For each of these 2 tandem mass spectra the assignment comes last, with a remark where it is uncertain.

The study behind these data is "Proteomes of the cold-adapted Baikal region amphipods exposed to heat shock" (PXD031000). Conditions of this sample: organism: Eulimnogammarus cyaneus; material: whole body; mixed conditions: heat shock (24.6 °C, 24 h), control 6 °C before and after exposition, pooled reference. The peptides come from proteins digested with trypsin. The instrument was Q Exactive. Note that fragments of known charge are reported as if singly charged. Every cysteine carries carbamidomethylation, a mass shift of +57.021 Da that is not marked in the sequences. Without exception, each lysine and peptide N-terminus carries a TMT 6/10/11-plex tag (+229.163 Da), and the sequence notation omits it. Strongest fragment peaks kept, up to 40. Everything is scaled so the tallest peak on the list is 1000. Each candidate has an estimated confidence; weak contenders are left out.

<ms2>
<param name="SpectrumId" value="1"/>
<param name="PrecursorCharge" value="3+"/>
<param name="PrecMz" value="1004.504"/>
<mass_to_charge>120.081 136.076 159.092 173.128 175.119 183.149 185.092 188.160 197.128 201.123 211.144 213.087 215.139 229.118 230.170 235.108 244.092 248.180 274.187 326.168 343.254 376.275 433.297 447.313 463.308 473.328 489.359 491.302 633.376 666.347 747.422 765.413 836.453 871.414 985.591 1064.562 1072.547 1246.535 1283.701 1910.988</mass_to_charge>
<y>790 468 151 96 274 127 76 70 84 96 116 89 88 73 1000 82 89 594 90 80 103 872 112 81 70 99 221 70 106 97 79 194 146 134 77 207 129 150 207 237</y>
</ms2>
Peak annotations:
| m/z | ion |
|---|---|
| 376.275 | y1 |
| 491.302 | y2 |
| 343.254 | b1 |
| 666.347 | b3 |
| 765.413 | b4 |
| 836.453 | b5 |
| 1064.562 | b7 |
| 120.081 | Imm-F |
| 136.076 | Imm-Y |
| 230.170 | tag ion |
Rank 1: LCYVALDFENEM(+15.99)NTAAASSSVDK via the M+2 peak
Conf.: 60%

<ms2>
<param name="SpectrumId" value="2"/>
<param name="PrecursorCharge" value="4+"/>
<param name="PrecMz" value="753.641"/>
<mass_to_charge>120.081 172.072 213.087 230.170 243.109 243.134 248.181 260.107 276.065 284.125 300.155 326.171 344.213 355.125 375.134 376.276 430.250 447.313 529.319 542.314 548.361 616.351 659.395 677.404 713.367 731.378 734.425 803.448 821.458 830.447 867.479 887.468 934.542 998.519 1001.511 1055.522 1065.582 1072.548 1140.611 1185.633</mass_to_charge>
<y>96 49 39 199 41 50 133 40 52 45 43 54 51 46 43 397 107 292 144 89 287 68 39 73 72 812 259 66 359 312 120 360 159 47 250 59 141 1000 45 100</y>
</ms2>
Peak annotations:
| m/z | ion |
|---|---|
| 376.276 | y1 |
| 447.313 | y2 |
| 548.361 | y3 |
| 677.404 | y4 |
| 734.425 | y5 |
| 821.458 | y6 |
| 934.542 | y7 |
| 430.250 | b2 |
| 529.319 | b3 |
| 616.351 | b4 |
| 731.378 | b5 |
| 830.447 | b6 |
| 887.468 | b7 |
| 1001.511 | b8 |
| 1072.548 | b9 |
| 1185.633 | b10 |
| 659.395 | y4-H2O |
| 803.448 | y6-H2O |
| 713.367 | b5-H2O |
| 1055.522 | b9-NH3 |
| 172.072 | GN internal |
| 243.109 | GNA internal |
| 243.134 | LE internal |
| 260.107 | CV internal |
| 276.065 | DC internal |
| 300.155 | LEG internal |
| 375.134 | DCV internal |
| 230.170 | tag ion |
Rank 1: AEVSDVGNAILEGADCVM(+15.99)LSGETAK via the M+1 peak
Conf.: 90%
Chemical formula: C120[13C]8H214N30[15N]2O46S2; Stretches of unproven order: A1-E2, L11-M18